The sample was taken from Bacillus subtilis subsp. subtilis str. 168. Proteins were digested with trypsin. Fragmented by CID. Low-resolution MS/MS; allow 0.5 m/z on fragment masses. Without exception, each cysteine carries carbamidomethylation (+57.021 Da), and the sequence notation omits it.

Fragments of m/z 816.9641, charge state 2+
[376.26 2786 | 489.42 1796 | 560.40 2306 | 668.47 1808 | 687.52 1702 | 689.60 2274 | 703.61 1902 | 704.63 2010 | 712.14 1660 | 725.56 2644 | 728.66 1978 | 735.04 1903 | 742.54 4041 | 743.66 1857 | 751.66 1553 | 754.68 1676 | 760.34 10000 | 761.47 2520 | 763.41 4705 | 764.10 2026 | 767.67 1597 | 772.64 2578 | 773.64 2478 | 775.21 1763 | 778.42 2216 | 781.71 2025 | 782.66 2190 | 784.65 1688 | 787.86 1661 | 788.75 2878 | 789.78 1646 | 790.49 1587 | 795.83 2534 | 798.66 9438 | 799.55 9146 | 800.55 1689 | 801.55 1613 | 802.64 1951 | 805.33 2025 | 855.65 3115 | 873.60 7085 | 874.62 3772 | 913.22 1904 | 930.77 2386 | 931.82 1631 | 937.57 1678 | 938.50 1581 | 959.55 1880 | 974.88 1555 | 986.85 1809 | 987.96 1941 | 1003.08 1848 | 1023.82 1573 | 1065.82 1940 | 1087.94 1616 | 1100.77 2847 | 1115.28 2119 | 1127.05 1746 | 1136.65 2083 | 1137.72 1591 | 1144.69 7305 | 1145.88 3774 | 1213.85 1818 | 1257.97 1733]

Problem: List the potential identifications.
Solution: DFLIGTLIGGIIGATTA, high, 99%

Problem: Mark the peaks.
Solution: 703.61 y8, 873.60 y10, 986.85 y11, 1144.69 y13, 1257.97 y14, 376.26 b3, 489.42 b4, 930.77 b9, 1100.77 b11, 1213.85 b12, 742.54 b7-H2O, 855.65 b8-H2O, 760.34 y9 or b7, 743.66 b7-H2O 13C, 874.62 y10 13C, 931.82 b9 13C, 1145.88 y13 13C

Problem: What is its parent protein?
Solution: Uncharacterized protein YtxH (ytxH, P40780), residues 10 to 26.